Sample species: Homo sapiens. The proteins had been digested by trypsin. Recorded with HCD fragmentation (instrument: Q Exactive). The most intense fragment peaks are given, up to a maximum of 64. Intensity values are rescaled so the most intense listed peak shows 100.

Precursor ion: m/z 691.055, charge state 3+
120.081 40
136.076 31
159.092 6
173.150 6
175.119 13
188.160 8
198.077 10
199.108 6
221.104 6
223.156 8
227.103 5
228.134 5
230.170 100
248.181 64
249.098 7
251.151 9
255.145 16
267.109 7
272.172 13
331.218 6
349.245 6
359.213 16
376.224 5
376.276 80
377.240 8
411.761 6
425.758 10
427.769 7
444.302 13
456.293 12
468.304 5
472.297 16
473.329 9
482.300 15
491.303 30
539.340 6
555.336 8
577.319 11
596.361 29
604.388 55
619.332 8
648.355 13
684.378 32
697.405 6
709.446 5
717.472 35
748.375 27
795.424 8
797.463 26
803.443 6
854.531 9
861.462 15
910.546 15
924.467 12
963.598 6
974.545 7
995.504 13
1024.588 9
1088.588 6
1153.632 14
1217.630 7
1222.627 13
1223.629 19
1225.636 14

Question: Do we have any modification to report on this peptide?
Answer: Yes, the peptide carries a TMT 6/10/11-plex tag on the N-terminus, oxidation on M3 and a TMT 6/10/11-plex tag on K13.

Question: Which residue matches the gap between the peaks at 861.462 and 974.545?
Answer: The observed gap, 113.083, agrees with the residue mass of leucine or isoleucine (L/I), 113.084.

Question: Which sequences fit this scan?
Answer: (+229.16)-EIM(+15.99)EILNEHLLDK(+229.16) (firm)

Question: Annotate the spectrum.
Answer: 376.276: y1 | 491.303: y2 | 604.388: y3 | 717.472: y4 | 854.531: y5 | 427.769: y5++ | 359.213: b1 | 472.297: b2 | 619.332: b3 | 748.375: b4 | 861.462: b5 | 974.545: b6 | 1088.588: b7 | 1217.630: b8 | 555.336: b3-CH4SO | 684.378: b4-CH4SO | 797.463: b5-CH4SO | 910.546: b6-CH4SO | 1024.588: b7-CH4SO | 1153.632: b8-CH4SO | 331.218: a1 | 444.302: a2 | 230.170: intact tag

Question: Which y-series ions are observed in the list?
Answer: y1, y2, y3, y4 and y5.

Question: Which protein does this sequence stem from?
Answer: WASH complex subunit 4 (WASHC4, Q2M389), residues 663 to 675.

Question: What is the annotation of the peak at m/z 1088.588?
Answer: m/z 1088.588 is due to b7, that is, the first 7 residues (EIMEILN), charge 1+.

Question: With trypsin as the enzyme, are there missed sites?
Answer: None present.